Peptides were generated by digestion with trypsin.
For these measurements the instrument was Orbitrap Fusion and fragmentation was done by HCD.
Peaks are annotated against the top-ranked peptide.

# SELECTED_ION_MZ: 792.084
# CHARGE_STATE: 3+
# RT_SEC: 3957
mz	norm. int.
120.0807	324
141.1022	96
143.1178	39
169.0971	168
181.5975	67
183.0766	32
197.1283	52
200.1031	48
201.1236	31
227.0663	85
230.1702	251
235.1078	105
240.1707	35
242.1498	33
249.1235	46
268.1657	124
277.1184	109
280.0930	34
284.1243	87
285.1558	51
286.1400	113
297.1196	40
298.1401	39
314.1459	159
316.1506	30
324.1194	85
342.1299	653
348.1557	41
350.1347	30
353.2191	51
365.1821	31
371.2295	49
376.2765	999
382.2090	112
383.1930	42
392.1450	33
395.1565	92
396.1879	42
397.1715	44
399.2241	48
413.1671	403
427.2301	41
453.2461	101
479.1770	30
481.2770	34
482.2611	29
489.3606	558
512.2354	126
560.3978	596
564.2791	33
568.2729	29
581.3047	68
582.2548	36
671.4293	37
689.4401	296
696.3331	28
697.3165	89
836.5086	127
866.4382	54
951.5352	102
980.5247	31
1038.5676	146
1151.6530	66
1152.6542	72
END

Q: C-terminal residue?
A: Lysine, K.

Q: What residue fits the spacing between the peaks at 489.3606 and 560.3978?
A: The spacing comes out at 71.0372. That corresponds to alanine (A), residue mass 71.0371.

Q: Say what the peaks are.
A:
376.2765  y1 +K[TMT6plex]
489.3606  y2 +L
560.3978  y3 +A
689.4401  y4 +E
836.5086  y5 +F
951.5352  y6 +D
1038.5676  y7 +S
1151.6530  y8 +I
342.1299  b3 +[Acetyl]-SDP
413.1671  b4 +A
512.2354  b5 +V
697.3165  b7 +NA
671.4293  y4-H2O
227.0663  b2-H2O
324.1194  b3-H2O
395.1565  b4-H2O
141.1022  internal PA-CO
169.0971  internal PA
200.1031  internal AQ
201.1236  internal IS
242.1498  internal QL
249.1235  internal FE-CO
268.1657  internal PAV
277.1184  internal FE
284.1243  internal DPA
285.1558  internal AVN
286.1400  internal LDG
298.1401  internal ISD-H2O
314.1459  internal NAQ
316.1506  internal ISD
348.1557  internal FEA
350.1347  internal SDF
371.2295  internal GIIS
382.2090  internal PAVN
383.1930  internal DPAV
392.1450  internal DFE
399.2241  internal LDGI
427.2301  internal NAQL
453.2461  internal PAVNA
479.1770  internal SDFE
581.3047  internal PAVNAQ
120.0807  imm(F)
230.1702  intact tag
1152.6542  y8 M+1

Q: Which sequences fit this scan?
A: [Acetyl]-SDPAVNAQLDGIISDFEALK[TMT6plex]
Match probability: 99%

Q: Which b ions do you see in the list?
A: b3, b4, b5 and b7.

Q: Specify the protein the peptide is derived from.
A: Septin-9 (Septin9, A6HL12), residues 2 to 21.

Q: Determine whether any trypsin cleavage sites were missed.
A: No missed cleavages.